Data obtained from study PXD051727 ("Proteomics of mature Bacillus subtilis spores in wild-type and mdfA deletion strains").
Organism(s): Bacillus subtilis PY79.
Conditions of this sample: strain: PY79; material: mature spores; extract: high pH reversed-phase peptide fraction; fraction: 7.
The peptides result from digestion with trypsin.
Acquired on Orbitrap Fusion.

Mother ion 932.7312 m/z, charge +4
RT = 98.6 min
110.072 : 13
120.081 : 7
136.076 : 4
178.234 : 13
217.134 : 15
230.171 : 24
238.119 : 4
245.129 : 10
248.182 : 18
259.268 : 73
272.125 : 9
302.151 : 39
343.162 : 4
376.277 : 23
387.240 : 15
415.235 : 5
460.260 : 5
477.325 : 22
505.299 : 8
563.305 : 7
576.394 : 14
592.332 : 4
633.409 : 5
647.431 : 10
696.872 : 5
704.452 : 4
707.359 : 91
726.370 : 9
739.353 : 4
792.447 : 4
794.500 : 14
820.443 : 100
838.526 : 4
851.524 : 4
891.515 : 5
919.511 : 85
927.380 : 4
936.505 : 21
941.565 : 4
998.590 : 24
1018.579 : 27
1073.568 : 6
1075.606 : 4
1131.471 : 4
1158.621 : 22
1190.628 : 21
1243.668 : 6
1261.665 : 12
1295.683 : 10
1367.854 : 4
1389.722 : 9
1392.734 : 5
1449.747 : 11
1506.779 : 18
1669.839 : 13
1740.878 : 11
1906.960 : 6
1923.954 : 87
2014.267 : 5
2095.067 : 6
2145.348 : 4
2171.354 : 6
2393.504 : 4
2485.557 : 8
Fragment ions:
376.277: y1 +K(tmt)
477.325: y2 +T
576.394: y3 +V
647.431: y4 +A
794.500: y5 +F
941.565: y6 +F
998.590: y7 +G
1158.621: y8 +C(cam)
1295.683: y9 +H
1392.734: y10 +P
696.872: y10^2
1449.747: y11 +G
1506.779: y12 +G
1669.839: y13 +Y
1740.878: y14 +A
2095.067: y18
505.299: b2 +(tmt)-FQ
592.332: b3 +S
707.359: b4 +D
820.443: b5 +I
919.511: b6 +V
1018.579: b7 +V
1075.606: b8 +G
1190.628: b9 +D
1261.665: b10 +A
1389.722: b11 +Q
1906.960: y16-H2O
792.447: a5
891.515: a6
217.134: int PF-CO
245.129: int PF
272.125: int VGD
302.151: int PFG
343.162: int VGDA
415.235: int PFGI
110.072: Imm-H
120.081: Imm-F
136.076: Imm-Y
230.171: cleaved tag
Match: (tmt)-FQSDIVVGDAQPFGIPSAYGGPHC(cam)GFFAVTK(tmt)
Certainty: 0.99
PTMs: a TMT 6/10/11-plex tag on the N-terminus, carbamidomethylation on C24 and a TMT 6/10/11-plex tag on K31; Formula: C167[13C]8H257N39[15N]2O47S; Calculated monoisotopic mass: 3726.8910 Da; Error: +1.2 ppm; Share of listed intensity explained: 69%; Bonds covered: 25 of 30; Source protein: Probable glycine dehydrogenase (decarboxylating) subunit 1 (gcvPA, P54376); Organism: Bacillus subtilis; Measured neutral mass: 3726.896 Da
Likely co-fragmented peptide: (tmt)-AFDYPLHLGITESGTLFAGTVK(tmt) (3+, m/z 932.51): b3 563.305, y5 704.452, b4 726.370, y6 851.524, b6 936.505, b7 1073.568, b9 1243.668